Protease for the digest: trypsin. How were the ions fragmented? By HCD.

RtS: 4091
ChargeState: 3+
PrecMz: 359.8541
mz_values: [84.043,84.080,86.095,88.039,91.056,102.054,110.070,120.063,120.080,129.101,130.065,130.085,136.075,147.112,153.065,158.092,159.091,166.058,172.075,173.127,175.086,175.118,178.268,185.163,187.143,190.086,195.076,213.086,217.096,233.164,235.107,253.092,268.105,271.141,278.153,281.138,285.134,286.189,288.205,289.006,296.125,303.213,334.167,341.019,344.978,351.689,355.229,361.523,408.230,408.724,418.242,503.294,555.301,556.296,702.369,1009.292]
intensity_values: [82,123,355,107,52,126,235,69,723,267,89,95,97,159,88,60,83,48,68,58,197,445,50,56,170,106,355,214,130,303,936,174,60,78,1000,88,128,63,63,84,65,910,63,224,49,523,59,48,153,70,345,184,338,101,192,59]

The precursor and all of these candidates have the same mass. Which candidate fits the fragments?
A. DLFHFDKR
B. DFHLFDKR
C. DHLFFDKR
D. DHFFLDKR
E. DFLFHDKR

E
Count of matched b and y ions: 5 for A, 4 for B, 4 for C, 4 for D and 8 for E.

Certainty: 0.99
Fragment annotation: 84.080 -> imm. K-17; 86.095 -> imm. L/I; 88.039 -> a1; 110.070 -> imm. H; 120.080 -> imm. F; 158.092 -> y1-17; 175.118 -> y1; 235.107 -> a2; 253.092 -> internal HD; 278.153 -> y4(2+); 285.134 -> internal FH; 286.189 -> y2-17; 303.213 -> y2; 351.689 -> y5(2+); 408.230 -> y6(2+); 418.242 -> y3; 555.301 -> y4; 702.369 -> y5